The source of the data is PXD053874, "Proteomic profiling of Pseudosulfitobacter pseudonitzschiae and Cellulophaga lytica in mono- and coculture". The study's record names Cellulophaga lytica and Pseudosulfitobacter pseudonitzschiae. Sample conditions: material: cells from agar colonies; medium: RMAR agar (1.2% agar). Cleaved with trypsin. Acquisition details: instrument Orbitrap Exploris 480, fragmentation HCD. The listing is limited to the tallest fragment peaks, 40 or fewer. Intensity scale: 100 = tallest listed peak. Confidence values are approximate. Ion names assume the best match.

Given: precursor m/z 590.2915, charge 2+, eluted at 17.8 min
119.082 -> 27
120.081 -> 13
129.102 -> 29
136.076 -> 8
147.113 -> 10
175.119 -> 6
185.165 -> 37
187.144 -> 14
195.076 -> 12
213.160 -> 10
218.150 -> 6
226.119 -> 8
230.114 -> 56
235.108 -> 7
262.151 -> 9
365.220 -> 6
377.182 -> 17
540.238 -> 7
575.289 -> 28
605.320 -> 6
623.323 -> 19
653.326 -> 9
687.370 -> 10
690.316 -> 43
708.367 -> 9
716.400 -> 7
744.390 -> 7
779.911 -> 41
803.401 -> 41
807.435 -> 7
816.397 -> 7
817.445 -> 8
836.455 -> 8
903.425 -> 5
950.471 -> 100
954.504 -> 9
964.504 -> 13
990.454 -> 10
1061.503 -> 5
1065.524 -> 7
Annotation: 175.119 is y1+ +R, 575.289 is y6+, 690.316 is y7+ +D, 803.401 is y8+ +L, 950.471 is y9+ +F, 230.114 is b2+ +TQ, 377.182 is b3+ +F, 1061.503 is y10-NH3+, 120.081 is Imm-F
Proposed peptides:
  TQFLDSNGAAR (prob. 99%)
Molecular formula: C49H78N16O18 | Theoretical neutral mass: 1178.5680 Da | Share of listed intensity explained: 46% | Cleavages seen: 5 of 10 | Taxon: Cellulophaga lytica | Measured neutral mass: 1178.568 Da | Order taken from the database: T1-Q2, S6-A10
Probably co-isolated: VIANKPGHFVNTQFAK, 3+, precursor 590.99. Ions: 147.113 is y1+, 213.160 is b2+, 218.150 is y2+, 365.220 is y3+, 708.367 is y6+, 807.435 is y7+, 954.504 is y8+